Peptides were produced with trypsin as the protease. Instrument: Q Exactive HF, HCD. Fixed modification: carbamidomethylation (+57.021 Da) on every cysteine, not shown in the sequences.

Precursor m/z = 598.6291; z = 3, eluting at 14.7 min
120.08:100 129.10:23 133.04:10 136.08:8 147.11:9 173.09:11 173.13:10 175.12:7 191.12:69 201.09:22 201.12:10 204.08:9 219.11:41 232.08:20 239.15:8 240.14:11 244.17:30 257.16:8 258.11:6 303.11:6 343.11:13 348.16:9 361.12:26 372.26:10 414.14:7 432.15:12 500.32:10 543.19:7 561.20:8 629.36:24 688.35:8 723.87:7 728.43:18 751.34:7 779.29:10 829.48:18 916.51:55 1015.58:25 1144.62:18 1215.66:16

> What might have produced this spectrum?
FAEACAEVSTVEQKPK - near certain, 99%

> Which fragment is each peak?
immonium F = 120.08 | a2 = 191.12 | y8 = 916.51 | b2 = 219.11 | y2 = 244.17 | internal-EAC = 361.12 | y9 = 1015.58 | y5 = 629.36 | y1-H2O = 129.10 | internal-AE = 201.09 | internal-AC = 232.08 | y6 = 728.43 | y7 = 829.48 | y10 = 1144.62 | y11 = 1215.66 | internal-EAC-H2O = 343.11 | internal-AEAC = 432.15 | internal-AE-CO = 173.09 | y4 = 500.32 | y3 = 372.26 | internal-TV-CO = 173.13 | internal-TV = 201.12 | immonium C(cam) = 133.04 | b3 = 348.16 | internal-AC-CO = 204.08 | y1 = 147.11 | y12 2+ = 688.35 | internal-QK = 257.16 | y13 2+ = 723.87 | internal-EQ = 258.11 | internal-ACA = 303.11